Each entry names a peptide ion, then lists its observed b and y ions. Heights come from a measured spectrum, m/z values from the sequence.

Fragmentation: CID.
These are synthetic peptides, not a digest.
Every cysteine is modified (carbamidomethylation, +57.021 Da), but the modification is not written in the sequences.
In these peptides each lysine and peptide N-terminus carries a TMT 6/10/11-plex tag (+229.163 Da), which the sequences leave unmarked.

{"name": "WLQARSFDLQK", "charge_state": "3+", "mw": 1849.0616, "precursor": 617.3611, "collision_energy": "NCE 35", "msms": {"376.276": [100, "y1"],"717.917": [56, "y10^2+"],"442.769": [47, "b5^2+"],"504.334": [47, "y2"],"657.392": [36, "b3"],"737.904": [33, "b10^2+"],"416.250": [29, "b1"],"559.819": [20, "b7^2+"],"661.375": [20, "y9^2+"],"732.445": [20, "y4"],"728.429": [18, "b4"],"486.285": [16, "b6^2+"],"529.334": [16, "b2"],"673.875": [13, "b9^2+"],"966.546": [13, "y6"],"879.514": [9, "y5"],"561.827": [7, "y7^2+"],"597.346": [7, "y8^2+"],"188.642": [4, "y1^2+"],"1233.658": [4, "b8"]}}

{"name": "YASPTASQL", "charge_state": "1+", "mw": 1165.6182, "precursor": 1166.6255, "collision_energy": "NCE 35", "msms": {"1035.531": [100, "b8"],"551.303": [85, "b3"],"820.440": [79, "b6"],"907.472": [73, "b7"],"749.403": [43, "b5"],"464.271": [34, "b2"],"616.330": [28, "y6"],"393.234": [21, "b1"],"703.362": [9, "y7"],"774.399": [7, "y8"],"648.355": [2, "b4"]}}

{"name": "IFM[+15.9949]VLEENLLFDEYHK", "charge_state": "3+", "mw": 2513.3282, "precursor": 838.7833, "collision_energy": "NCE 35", "msms": {"704.377": [100, "y9^2+"],"513.335": [41, "y2"],"920.468": [41, "y5"],"1067.536": [41, "y6"],"376.276": [38, "y1"],"736.427": [31, "b4"],"978.553": [31, "b6"],"676.398": [28, "y3"],"1180.620": [28, "y7"],"849.511": [24, "b5"],"805.441": [21, "y4"],"1334.723": [21, "b9"],"490.323": [17, "b2"],"534.272": [17, "y6^2+"],"1070.037": [17, "b15^2+"],"1107.596": [17, "b7"],"343.254": [14, "b1"],"590.814": [14, "y7^2+"],"637.358": [14, "b3"],"768.898": [14, "y10^2+"],"1221.639": [14, "b8"],"1086.548": [10, "y15^2+"],"1447.807": [10, "b10"],"338.703": [7, "y3^2+"],"647.356": [7, "y8^2+"],"460.737": [3, "y5^2+"],"889.962": [3, "y12^2+"],"939.496": [3, "y13^2+"]}}

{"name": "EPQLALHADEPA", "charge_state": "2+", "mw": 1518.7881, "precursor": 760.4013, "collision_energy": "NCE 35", "msms": {"667.351": [100, "b10^2+"],"602.830": [28, "b9^2+"],"881.529": [15, "b6"],"509.798": [12, "b7^2+"],"545.316": [11, "b8^2+"],"715.878": [8, "b11^2+"],"639.273": [5, "y6"],"697.408": [5, "b4"],"768.445": [5, "b5"],"1018.588": [4, "b7"],"359.213": [3, "b1"],"752.357": [2, "y7"],"1161.590": [2, "y11"],"1204.652": [2, "b9"],"1333.695": [2, "b10"],"584.324": [1, "b3"]}}